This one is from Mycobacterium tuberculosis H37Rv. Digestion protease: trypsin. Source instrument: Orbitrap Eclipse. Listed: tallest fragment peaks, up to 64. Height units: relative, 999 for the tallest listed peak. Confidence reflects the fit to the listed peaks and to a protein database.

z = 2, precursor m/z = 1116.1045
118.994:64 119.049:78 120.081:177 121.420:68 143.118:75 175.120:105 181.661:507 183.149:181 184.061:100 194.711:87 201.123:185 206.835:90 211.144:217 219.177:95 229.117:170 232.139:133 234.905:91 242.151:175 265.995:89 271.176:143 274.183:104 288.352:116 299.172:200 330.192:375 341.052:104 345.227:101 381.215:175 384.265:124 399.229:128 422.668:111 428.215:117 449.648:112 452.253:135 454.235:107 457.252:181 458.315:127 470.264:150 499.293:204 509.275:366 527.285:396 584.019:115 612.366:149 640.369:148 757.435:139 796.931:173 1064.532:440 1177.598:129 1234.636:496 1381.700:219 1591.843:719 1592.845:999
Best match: EVLGAGIPLFGIC[Carbamidomethyl]FGNQILGR, 0.99
PTMs: carbamidomethylation on C13 | Monoisotopic mass: 2230.1932 Da | Mass error: +0.5 ppm | Explained intensity: 66% | Bond coverage: 14 of 20 | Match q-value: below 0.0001 | Protein's organism: Mycobacterium tuberculosis
Labelled peaks: 120.08 [Imm-F], 175.12 [y1], 183.15 [IP-CO internal], 201.12 [a2], 211.14 [IP internal], 229.12 [b2], 232.14 [y2], 242.15 [QI internal], 299.17 [LGAG internal], 345.23 [y3], 381.22 [b4-H2O], 399.23 [b4], 452.25 [b5-H2O], 458.32 [y4], 470.26 [b5], 499.29 [a6], 509.28 [b6-H2O], 527.29 [b6], 640.37 [b7], 757.44 [y7], 1064.53 [y9], 1177.60 [y10], 1234.64 [y11], 1381.70 [y12], 1591.84 [y14], 1592.85 [y14 isotope]